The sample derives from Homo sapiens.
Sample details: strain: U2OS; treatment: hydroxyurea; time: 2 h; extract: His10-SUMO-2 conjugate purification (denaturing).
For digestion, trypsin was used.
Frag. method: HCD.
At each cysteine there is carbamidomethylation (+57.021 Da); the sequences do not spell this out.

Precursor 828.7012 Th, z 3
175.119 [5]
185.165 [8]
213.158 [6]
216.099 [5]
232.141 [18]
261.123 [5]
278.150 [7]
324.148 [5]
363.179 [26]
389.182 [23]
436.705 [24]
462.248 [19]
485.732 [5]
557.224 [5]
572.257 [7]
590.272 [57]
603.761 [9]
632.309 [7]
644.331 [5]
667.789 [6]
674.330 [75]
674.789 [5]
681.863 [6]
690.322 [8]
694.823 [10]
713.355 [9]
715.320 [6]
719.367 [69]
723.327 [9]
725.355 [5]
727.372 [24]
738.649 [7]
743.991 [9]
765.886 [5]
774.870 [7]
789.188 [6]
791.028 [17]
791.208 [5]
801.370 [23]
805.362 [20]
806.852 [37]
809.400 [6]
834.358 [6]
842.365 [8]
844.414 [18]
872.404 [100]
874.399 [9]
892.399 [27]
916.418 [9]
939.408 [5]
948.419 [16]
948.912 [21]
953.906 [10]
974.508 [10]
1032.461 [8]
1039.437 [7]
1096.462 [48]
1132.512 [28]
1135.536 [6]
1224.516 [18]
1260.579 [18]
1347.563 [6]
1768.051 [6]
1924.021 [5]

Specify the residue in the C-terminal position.
R, arginine.

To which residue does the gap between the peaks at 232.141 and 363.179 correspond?
The gap amounts to 131.038; the matching residue is methionine (M) at residue mass 131.040.

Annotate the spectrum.
175.119 y1+; 232.141 y2+; 261.123 PY internal; 363.179 y3+; 389.182 PYQ internal; 436.705 b8++; 462.248 y4+; 572.257 b5-H2O+; 590.272 b5+; 603.761 y11-H2O++; 667.789 y12-H2O++; 674.330 y6+; 694.823 b12++; 723.327 b13++; 738.649 y20+++; 801.370 b7+; 805.362 y7+; 806.852 y14++; 842.365 y15++; 844.414 a8+; 872.404 b8+; 874.399 y8-H2O+; 892.399 y8+; 939.408 y17-NH3++; 1032.461 y10-CH4SO+; 1039.437 y9+; 1096.462 y10+; 1132.512 b10+; 1224.516 y11+; 1260.579 b11+

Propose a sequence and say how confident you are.
RNSMTPNAPYQQGM(ox)SMPDVMGR
Confidence: confident